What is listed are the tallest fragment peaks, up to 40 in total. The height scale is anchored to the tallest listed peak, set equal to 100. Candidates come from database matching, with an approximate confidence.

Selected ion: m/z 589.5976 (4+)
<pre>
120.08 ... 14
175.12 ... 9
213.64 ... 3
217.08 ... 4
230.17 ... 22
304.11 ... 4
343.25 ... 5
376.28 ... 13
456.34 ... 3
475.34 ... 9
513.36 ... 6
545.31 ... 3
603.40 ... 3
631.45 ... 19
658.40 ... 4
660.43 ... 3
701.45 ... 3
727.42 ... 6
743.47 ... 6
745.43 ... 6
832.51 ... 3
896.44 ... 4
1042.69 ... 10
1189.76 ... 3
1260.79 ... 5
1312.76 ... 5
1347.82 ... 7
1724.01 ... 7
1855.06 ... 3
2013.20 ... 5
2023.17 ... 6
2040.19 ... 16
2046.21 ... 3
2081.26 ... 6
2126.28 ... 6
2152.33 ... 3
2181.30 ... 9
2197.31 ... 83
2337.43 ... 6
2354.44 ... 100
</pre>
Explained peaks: F immonium at 120.08 | tag ion at 230.17 | y1 at 376.28 | y2 at 475.34 | b3 at 513.36 | y3 at 603.40 | b4 at 660.43 | b5-H2O at 743.47 | b6 at 832.51
Rank 1: [TMT6plex]-VLAFTAVGDGPPSPTIQVK[TMT6plex]
Confidence in the match: 90%
Runners-up: none found
PTMs: a TMT 6/10/11-plex tag on the N-terminus and a TMT 6/10/11-plex tag on K19
Molecular formula: C103[13C]8H181N23[15N]2O30
Monoisotopic mass: 2354.3615 Da
Intensity explained: 18%
Backbone bonds with an ion: 6 of 18
Protein match: Receptor-type tyrosine-protein phosphatase F (PTPRF, P10586)
Residues: 488-506
Taxon: Homo sapiens
Precursor neutral mass: 2354.361 Da
Residues the ladder does not order: V1-A3, T5-A6, V7-I16

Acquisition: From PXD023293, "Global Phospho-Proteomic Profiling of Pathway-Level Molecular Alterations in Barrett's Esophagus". The sample comes from Homo sapiens. Sample details: material: esophageal biopsy; multiplexed: Barrett's esophagus, paired adjacent normal and non-Barrett's control biopsies. Enzyme used for proteolysis: trypsin. Which instrument? Q Exactive HF-X. Peaks come from MaxQuant's processed lists, in which most multiply charged fragments are given as 1+.